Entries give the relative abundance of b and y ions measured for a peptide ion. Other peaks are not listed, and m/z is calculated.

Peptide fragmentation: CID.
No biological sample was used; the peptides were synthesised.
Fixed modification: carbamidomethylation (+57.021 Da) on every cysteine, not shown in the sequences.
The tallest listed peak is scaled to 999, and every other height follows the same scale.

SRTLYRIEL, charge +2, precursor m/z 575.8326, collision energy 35
244.140	84	b2
261.145	20	y2
311.171	18	b5^2
345.188	26	b3
347.200	1	y5^2
374.229	18	y3
389.222	347	b6^2
445.764	90	b7^2
454.266	13	y7^2
458.272	80	b4
510.285	999	b8^2
530.330	72	y4
532.317	45	y8^2
621.336	99	b5
693.393	172	y5
777.437	21	b6
806.477	137	y6
890.521	21	b7
907.525	424	y7
1019.563	6	b8

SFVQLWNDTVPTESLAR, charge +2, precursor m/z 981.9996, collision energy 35
334.176	4	b3
359.240	6	y3
446.272	33	y4
462.235	7	b4
487.269	1	y9^2
544.783	1	y10^2
575.315	51	y5
575.319	51	b5
601.804	1	y11^2
676.362	7	y6
694.844	2	y12^2
761.398	57	b6
773.415	999	y7
815.415	27	y14^2
864.949	22	y15^2
872.484	74	y8
875.441	28	b7
938.484	6	y16^2
973.531	56	y9
990.468	13	b8
1088.558	68	y10
1091.516	34	b9
1190.584	305	b10
1202.601	163	y11
1287.637	3	b11
1388.680	166	y12
1388.684	166	b12
1501.765	49	y13
1517.727	28	b13
1604.759	4	b14
1629.823	5	y14
1717.843	12	b15
1728.891	1	y15
1788.880	16	b16

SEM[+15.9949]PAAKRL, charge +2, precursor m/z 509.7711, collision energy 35
217.082	86	b2
244.171	1	y4^2
279.690	11	y5^2
288.203	56	y2
328.216	138	y6^2
364.117	104	b3
401.734	872	y7^2
416.298	61	y3
444.224	54	b8^2
461.170	11	b4
466.255	26	y8^2
487.335	85	y4
532.207	12	b5
558.372	55	y5
603.244	21	b6
655.425	999	y6
731.339	2	b7
802.460	72	y7
887.440	1	b8

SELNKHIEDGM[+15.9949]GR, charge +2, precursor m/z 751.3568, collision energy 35
217.082	32	b2
232.140	8	y2
330.166	49	b3
355.185	18	b6^2
379.176	13	y3
397.179	2	y7^2
436.197	442	y4
444.209	80	b4
465.709	39	y8^2
529.756	47	y9^2
551.224	172	y5
572.304	83	b5
586.777	125	y10^2
635.790	13	b11^2
643.320	417	y11^2
664.301	19	b12^2
680.267	321	y6
707.841	57	y12^2
709.363	48	b6
793.351	321	y7
822.447	265	b7
930.410	999	y8
951.489	161	b8
1058.505	74	y9
1066.516	611	b9
1123.538	10	b10
1172.548	44	y10
1270.573	16	b11
1285.632	12	y11
1327.595	25	b12

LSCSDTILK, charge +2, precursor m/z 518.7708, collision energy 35
147.113	3	y1
201.123	196	b2
237.668	1	y4^2
260.197	63	y2
295.181	2	y5^2
361.154	52	b3
373.281	29	y3
418.713	806	y7^2
448.186	31	b4
462.229	231	y8^2
474.329	97	y4
563.213	48	b5
589.356	115	y5
664.261	15	b6
676.388	427	y6
777.345	52	b7
836.418	999	y7
890.429	93	b8
923.450	296	y8

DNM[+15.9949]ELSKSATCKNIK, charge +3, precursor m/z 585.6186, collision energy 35
230.077	95	b2
260.197	22	y2
331.686	21	y5^2
374.240	70	y3
377.113	87	b3
382.210	113	y6^2
417.687	55	b7^2
417.729	55	y7^2
461.203	177	b8^2
461.245	177	y8^2
502.335	71	y4
506.155	70	b4
525.292	99	y9^2
547.245	472	b10^2
568.808	635	y10^2
619.239	46	b5
625.350	548	y11^2
627.260	18	b11^2
662.365	145	y5
689.872	908	y12^2
691.308	242	b12^2
706.271	29	b6
748.329	95	b13^2
763.389	999	y13^2
763.413	999	y6
804.871	210	b14^2
820.411	21	y14^2
834.366	70	b7
834.450	70	y7
921.398	96	b8
921.482	96	y8
992.435	31	b9
1049.577	2	y9
1093.483	4	b10
1136.609	3	y10
1253.514	6	b11
1381.609	2	b12

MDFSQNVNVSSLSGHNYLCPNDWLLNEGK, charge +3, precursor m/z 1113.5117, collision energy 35
394.143	26	b3
430.237	11	y7^2
447.220	47	y4
481.175	23	b4
560.304	90	y5
593.299	41	y10^2
609.234	38	b5
673.314	118	y11^2
673.388	118	y6
723.277	45	b6
802.362	19	b15^2
811.388	18	y13^2
822.345	100	b7
859.384	129	b16^2
859.467	129	y7
868.409	38	y14^2
936.388	53	b8
940.915	41	b17^2
965.449	134	y16^2
974.494	42	y8
997.457	166	b18^2
1008.965	109	y17^2
1035.456	185	b9
1065.507	108	y18^2
1077.473	217	b19^2
1088.537	61	y9
1122.488	10	b10
1152.539	743	y20^2
1183.020	31	b21^2
1185.590	449	y10
1202.073	69	y21^2
1209.521	25	b11
1240.534	78	b22^2
1259.095	999	y22^2
1308.629	308	y23^2
1322.604	55	b12
1333.574	47	b23^2
1345.620	239	y11
1365.651	423	y24^2
1409.637	31	b13
1429.680	165	y25^2
1446.658	56	b25^2
1458.705	84	y12
1466.658	10	b14
1546.730	54	y27^2
1568.200	21	b27^2
1603.717	7	b15
1621.768	39	y13
1717.760	9	b16
1735.811	8	y14
1872.870	6	y15
1880.823	6	b17
1993.907	7	b18

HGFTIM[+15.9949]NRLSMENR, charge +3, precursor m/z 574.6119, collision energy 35
175.119	42	y1
195.088	97	b2
222.106	9	b4^2
275.126	18	y4^2
289.162	126	y2
318.642	11	y5^2
342.156	46	b3
352.165	3	b6^2
375.184	41	y6^2
409.187	20	b7^2
418.204	23	y3
443.204	78	b4
453.235	29	y7^2
487.237	99	b8^2
510.256	92	y8^2
549.245	52	y4
556.288	575	b5
583.774	36	y9^2
587.295	24	b10^2
636.277	21	y5
640.316	89	y10^2
690.840	315	y11^2
703.323	48	b6
717.337	257	b12^2
749.361	25	y6
764.374	528	y12^2
774.358	64	b13^2
792.885	999	y13^2
817.366	25	b7
905.462	32	y7
973.467	24	b8
1019.505	57	y8
1086.551	3	b9
1166.541	6	y9